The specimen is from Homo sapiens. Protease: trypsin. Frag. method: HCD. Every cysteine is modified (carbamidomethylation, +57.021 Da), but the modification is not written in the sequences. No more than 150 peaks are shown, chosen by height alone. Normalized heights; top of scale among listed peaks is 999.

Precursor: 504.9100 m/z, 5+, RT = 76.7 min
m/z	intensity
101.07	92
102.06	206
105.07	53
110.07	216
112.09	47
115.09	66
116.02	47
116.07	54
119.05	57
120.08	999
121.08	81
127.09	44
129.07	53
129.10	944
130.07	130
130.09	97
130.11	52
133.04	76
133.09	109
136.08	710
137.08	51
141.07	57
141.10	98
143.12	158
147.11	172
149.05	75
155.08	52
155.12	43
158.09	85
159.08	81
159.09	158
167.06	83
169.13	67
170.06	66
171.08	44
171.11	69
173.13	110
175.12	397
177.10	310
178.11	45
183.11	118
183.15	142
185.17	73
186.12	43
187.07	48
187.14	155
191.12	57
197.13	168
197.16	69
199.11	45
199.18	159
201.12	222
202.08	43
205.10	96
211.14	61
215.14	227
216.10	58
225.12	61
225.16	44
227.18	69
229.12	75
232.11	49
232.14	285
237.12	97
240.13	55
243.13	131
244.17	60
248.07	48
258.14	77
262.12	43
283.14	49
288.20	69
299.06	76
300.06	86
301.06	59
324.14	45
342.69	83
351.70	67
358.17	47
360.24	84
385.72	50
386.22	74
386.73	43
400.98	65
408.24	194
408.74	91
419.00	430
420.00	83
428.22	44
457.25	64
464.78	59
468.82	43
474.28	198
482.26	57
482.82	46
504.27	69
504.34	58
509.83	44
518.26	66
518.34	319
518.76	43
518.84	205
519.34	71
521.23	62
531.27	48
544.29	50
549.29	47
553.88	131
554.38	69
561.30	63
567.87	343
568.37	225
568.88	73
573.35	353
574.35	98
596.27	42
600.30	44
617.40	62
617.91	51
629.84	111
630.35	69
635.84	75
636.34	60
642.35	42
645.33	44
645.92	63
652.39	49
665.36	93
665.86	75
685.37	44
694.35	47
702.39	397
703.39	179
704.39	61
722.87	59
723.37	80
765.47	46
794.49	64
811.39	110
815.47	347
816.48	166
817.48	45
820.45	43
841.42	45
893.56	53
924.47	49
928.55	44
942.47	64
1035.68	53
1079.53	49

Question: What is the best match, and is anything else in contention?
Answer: KIKDRLPLAVVGSNTIIEVNGKR
Reliability: 90%

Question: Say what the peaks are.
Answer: 175.12 [y1] | 360.24 [y3] | 474.28 [y4] | 573.35 [y5] | 702.39 [y6] | 351.70 [y6^2] | 815.47 [y7] | 408.24 [y7^2] | 928.55 [y8] | 464.78 [y8^2] | 482.82 [b8^2] | 1035.68 [b9] | 518.34 [b9^2] | 567.87 [b10^2] | 617.40 [b11^2] | 645.92 [b12^2] | 158.09 [y1-17] | 457.25 [y4-17] | 685.37 [y6-17] | 342.69 [y6-18^2] | 635.84 [y12-17^2] | 225.16 [b2-17] | 509.83 [b9-17^2] | 102.06 [immonium E] | 112.09 [immonium R-17] | 408.74 [y7^2 iso1] | 518.84 [b9^2 iso1] | 519.34 [b9^2 iso2] | 568.37 [b10^2 iso1] | 568.88 [b10^2 iso2] | 574.35 [y5 iso1] | 617.91 [b11^2 iso1] | 636.34 [y12-17^2 iso1] | 703.39 [y6 iso1] | 704.39 [y6 iso2] | 816.48 [y7 iso1] | 817.48 [y7 iso2]